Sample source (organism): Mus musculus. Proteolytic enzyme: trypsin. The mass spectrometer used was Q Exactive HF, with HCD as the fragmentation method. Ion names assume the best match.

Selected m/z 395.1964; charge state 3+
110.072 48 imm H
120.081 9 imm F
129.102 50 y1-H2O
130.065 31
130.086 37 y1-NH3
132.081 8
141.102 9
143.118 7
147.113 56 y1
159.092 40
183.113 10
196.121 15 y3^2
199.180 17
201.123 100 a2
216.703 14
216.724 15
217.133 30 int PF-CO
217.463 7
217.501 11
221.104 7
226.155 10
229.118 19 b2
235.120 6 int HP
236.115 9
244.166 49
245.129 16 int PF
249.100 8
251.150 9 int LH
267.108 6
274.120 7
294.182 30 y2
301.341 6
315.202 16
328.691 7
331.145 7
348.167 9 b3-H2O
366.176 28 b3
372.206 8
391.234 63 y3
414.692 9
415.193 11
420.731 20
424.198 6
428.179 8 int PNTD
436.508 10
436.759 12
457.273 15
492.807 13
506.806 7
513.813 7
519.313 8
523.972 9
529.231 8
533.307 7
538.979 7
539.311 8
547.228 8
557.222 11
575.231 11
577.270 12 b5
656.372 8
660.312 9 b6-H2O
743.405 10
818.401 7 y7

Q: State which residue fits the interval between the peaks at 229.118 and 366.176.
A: The residue mass of histidine (H) is 137.059, which matches the gap of 137.058.

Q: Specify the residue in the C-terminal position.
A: Lysine, symbol K.

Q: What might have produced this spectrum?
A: DLHPNTDPFK
Estimated confidence: 99%

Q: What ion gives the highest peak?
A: m/z 201.123, ion a2, the first 2 residues (DL), charge 1+, minus CO.

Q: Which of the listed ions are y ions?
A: y1, y2, y3 and y7.